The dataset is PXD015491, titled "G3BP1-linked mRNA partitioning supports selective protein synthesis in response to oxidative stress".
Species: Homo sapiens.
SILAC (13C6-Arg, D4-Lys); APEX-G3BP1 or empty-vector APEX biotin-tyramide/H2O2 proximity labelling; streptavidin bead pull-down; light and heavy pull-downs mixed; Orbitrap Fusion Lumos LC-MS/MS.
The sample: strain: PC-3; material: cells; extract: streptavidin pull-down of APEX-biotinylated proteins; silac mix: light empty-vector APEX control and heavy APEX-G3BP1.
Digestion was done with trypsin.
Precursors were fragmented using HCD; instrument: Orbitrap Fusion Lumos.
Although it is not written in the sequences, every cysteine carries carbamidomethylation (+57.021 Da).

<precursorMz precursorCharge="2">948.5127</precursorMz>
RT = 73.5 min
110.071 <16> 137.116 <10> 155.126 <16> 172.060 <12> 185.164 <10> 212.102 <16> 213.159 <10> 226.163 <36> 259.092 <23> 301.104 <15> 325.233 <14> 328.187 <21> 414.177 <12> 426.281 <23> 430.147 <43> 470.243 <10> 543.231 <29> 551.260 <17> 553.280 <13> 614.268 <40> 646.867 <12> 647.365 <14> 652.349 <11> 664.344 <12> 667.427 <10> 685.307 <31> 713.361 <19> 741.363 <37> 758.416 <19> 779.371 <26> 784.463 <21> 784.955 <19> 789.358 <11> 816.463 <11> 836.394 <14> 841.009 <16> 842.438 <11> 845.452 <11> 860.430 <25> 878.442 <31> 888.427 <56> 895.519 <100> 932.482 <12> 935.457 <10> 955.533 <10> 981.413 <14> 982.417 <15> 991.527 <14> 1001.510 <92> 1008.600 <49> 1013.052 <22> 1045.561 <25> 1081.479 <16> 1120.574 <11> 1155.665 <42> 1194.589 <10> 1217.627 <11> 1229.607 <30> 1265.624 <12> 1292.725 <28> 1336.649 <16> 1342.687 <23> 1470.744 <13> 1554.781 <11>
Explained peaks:
y8+	895.52
b8+	1001.51
b7+	888.43
y9+	1008.60
y10+	1155.67
b6+	741.36
y2+	226.16
b10+	1229.61
y11+	1292.73
a7+	860.43
b11+	1342.69
y4+	426.28
b3+	328.19
a6+	713.36
immonium H	110.07
y1+	155.13
y3+	325.23
y11++ isotope	647.37
b12+	1470.74
y11++	646.87
internal FEH	414.18
y14++	842.44
b13-NH3+	1554.78
a2+	185.16
internal PMLQ	470.24
b2+	213.16
y1-H2O+	137.12
y6+	667.43
Rank 1: VLDFEHFLPMLQTVAK[Label:13C(6)15N(2)]
Estimated probability: 0.99
Mods: a heavy SILAC label on K16; Chemical formula: C83[13C]6H138N18[15N]2O23S; Calculated mass: 1895.0106 Da; Error: +0.1 ppm; Backbone bonds with an ion: 12 of 15; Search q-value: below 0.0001; Source protein: Myosin light polypeptide 6 (MYL6, P60660); Species: Homo sapiens; Stretches of unproven order: V1-L2, F4-E5, P9-M10